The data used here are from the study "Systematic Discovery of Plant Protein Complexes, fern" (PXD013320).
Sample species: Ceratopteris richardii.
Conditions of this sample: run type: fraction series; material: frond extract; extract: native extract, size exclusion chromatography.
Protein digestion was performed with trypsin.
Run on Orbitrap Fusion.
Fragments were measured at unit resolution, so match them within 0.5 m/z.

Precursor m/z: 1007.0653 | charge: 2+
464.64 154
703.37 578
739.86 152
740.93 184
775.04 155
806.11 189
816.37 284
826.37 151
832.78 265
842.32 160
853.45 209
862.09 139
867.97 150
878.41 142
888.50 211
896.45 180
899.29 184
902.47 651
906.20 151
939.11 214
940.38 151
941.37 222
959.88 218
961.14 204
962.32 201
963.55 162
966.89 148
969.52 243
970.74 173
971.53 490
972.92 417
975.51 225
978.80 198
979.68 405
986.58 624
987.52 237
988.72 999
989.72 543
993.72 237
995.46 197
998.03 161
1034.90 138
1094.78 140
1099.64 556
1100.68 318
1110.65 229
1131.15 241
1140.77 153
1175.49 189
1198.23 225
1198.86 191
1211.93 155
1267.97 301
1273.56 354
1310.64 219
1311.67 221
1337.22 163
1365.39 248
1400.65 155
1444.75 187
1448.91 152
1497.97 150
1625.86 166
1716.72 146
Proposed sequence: LAEQQGTSVIGLISDILQK (90%)
Mods: none
Molecular formula: C88H153N23O30
Theoretical neutral mass: 2012.1154 Da
Precursor error: +0.3 ppm
Backbone bonds with an ion: 6 of 18
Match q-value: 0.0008
From protein: assimilatory sulfite reductase (ferredoxin) (KP509_16G077400, A0A8T2T4Q0)
Organism: Ceratopteris richardii
Precursor neutral mass: 2012.116 Da
Stretches of unproven order: L1-S8, G11-L12, S14-I16, L17-K19
Ions assigned: y6 = 703.37, y7 = 816.37, y9 = 986.58, y10 = 1099.64, y11 = 1198.86, b13 = 1310.64, b16 = 1625.86, y9-NH3 = 969.52, b9-H2O = 896.45, parent-H2O^2 = 998.03, y9 M+1 = 987.52, y10 M+1 = 1100.68, b13 M+1 = 1311.67